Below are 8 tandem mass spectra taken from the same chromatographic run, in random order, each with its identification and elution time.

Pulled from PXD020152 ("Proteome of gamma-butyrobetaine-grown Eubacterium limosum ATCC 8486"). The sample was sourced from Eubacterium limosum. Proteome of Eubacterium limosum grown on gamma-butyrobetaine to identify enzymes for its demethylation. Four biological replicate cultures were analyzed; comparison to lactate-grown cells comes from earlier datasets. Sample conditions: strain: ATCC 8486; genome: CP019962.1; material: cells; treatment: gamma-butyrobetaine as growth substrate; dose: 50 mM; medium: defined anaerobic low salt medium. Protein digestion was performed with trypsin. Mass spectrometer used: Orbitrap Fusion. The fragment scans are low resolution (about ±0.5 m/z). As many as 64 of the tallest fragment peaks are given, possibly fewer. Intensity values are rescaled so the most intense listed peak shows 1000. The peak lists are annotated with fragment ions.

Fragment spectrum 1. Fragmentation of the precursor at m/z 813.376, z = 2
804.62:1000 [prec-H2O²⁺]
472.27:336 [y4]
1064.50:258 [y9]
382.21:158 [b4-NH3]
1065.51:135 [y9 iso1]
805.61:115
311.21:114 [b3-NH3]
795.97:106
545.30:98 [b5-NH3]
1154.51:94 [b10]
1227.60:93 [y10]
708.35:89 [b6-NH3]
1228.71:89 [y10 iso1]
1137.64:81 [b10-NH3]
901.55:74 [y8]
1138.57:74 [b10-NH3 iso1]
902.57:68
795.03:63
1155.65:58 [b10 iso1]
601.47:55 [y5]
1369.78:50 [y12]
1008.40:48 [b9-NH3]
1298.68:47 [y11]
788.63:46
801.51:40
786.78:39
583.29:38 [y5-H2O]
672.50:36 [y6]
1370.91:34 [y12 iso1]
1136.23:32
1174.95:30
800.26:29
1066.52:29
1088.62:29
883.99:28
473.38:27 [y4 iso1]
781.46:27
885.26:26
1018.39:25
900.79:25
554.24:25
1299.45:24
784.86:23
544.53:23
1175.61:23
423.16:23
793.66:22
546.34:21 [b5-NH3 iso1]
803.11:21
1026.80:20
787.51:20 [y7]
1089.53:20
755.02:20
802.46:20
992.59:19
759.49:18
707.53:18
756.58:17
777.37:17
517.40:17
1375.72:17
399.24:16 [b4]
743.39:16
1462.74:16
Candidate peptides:
* QQAAYYNDAEPIDK: 0.99
Recorded at 24.2 min

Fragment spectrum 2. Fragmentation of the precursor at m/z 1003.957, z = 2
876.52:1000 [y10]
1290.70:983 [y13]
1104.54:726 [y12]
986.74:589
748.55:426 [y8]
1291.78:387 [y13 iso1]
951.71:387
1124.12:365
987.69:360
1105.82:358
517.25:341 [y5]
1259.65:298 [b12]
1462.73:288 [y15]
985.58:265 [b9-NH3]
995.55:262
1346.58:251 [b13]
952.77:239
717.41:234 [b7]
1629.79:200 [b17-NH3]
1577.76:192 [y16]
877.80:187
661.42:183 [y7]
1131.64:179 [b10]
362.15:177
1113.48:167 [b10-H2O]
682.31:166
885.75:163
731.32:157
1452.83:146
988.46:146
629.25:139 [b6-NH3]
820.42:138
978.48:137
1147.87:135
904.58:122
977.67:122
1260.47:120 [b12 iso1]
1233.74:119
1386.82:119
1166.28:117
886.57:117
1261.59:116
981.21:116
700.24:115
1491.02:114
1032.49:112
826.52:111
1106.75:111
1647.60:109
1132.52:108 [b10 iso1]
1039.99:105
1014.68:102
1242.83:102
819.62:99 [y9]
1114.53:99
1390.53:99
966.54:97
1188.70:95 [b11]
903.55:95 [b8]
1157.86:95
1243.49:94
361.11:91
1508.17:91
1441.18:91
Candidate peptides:
* DNSLDTAWVEGASGSGVGER: 0.99
Recorded at 30.1 min

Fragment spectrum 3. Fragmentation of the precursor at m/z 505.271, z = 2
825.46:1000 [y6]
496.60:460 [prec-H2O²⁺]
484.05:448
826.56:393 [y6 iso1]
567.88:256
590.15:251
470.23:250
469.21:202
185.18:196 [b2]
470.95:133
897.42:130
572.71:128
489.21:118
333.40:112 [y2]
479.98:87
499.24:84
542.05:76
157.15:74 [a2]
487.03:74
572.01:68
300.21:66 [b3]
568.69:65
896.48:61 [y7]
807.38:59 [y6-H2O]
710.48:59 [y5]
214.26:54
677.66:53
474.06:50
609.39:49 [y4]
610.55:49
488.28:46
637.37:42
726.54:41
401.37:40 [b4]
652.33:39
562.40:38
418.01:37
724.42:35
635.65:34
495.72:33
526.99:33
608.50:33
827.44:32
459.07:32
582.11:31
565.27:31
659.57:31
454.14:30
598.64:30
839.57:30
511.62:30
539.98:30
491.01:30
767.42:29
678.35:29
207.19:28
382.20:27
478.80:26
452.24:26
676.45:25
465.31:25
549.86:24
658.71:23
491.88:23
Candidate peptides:
* LADTYLWK: 0.98
Recorded at 29.4 min

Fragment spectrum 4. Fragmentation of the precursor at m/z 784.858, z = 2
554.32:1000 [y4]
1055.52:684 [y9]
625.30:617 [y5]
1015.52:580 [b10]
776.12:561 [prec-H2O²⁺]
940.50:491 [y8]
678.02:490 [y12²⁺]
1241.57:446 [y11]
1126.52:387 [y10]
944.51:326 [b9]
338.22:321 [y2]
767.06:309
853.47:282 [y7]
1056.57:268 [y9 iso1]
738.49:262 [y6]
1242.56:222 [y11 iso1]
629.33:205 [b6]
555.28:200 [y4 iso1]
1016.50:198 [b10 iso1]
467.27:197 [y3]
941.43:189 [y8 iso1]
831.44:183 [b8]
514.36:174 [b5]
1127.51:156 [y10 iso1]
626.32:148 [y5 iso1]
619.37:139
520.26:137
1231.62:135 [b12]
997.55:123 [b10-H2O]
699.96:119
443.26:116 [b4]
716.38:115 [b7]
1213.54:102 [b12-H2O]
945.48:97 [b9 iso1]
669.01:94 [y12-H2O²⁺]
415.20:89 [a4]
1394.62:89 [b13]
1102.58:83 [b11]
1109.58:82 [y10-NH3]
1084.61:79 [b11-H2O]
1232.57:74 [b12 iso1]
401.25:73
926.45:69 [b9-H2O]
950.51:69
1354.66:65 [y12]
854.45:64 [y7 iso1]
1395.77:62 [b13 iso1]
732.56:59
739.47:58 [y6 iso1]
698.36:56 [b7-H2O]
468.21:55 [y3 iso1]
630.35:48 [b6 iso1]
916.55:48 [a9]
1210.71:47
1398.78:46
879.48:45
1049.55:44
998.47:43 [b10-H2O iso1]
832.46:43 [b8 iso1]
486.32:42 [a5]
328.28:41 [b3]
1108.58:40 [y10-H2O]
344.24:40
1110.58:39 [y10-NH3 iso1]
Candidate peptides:
* VDIDADSDLASEYR: 0.99
Recorded at 27.7 min

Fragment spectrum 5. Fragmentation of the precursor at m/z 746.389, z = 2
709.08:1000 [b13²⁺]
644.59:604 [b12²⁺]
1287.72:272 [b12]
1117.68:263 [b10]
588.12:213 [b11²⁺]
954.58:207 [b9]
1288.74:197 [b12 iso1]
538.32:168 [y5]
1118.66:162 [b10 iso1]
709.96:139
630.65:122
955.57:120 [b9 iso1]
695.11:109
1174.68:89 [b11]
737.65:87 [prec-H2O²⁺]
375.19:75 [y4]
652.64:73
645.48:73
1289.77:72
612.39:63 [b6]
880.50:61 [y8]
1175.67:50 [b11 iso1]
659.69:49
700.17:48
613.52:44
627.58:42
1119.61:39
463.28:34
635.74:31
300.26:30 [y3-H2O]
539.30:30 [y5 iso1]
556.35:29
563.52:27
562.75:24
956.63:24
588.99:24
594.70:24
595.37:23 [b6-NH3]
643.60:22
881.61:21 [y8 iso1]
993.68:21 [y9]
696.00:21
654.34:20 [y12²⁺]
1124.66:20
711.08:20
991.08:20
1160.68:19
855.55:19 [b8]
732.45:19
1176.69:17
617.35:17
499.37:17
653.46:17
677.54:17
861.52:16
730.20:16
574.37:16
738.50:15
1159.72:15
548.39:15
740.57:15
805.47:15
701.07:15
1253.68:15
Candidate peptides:
* AIADQLKDVYGLEG: 0.99
Recorded at 31.5 min

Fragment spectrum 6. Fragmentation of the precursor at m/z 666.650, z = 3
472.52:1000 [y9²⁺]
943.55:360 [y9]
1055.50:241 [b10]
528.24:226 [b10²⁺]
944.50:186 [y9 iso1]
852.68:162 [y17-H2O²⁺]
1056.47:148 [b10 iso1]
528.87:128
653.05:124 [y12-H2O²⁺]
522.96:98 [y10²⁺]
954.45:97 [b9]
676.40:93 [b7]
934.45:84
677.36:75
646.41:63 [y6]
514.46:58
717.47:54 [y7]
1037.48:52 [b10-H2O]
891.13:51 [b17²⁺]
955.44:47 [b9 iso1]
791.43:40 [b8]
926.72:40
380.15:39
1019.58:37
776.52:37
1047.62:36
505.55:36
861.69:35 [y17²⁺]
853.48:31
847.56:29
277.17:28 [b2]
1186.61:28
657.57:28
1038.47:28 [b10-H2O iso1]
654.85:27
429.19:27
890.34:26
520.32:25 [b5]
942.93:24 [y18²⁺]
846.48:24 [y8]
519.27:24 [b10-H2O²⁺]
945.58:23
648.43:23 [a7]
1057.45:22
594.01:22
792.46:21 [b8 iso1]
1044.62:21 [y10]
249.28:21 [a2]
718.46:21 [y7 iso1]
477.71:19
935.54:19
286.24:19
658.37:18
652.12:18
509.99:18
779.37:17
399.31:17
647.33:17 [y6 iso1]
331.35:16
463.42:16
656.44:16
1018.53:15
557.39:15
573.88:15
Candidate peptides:
* IYGADGVDYTPEADAEIAK: 0.99
Recorded at 28.7 min

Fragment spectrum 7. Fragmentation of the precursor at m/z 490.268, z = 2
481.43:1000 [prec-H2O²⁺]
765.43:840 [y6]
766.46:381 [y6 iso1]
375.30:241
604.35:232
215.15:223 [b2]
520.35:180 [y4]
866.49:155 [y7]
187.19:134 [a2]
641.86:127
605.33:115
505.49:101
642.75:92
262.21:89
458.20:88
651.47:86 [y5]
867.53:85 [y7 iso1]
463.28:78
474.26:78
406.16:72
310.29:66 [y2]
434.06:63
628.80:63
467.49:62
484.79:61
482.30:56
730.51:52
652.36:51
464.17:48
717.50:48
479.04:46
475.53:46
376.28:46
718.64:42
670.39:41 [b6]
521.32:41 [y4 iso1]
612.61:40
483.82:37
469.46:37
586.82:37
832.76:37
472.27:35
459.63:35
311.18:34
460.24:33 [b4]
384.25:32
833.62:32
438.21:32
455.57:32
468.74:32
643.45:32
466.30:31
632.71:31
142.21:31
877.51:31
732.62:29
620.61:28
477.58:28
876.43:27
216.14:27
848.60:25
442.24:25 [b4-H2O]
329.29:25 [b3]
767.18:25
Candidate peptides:
* ITNMPLYK: 0.99
Recorded at 25.8 min

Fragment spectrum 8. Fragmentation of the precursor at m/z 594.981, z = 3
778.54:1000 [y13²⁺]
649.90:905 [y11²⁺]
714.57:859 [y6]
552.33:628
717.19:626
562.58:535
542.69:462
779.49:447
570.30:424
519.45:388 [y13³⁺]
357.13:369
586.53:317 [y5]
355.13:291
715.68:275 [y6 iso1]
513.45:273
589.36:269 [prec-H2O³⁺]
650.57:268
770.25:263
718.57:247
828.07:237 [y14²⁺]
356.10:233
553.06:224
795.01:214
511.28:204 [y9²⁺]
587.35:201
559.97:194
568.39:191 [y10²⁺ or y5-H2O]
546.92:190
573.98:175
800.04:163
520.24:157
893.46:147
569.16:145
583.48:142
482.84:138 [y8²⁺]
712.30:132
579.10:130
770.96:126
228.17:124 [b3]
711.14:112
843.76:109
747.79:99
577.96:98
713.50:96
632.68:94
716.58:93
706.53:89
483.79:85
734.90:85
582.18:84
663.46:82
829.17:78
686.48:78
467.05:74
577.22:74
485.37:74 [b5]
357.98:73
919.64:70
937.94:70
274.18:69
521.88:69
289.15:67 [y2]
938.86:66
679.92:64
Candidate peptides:
* GAVQEYNGHLQLIANR: 0.99
Recorded at 26.8 min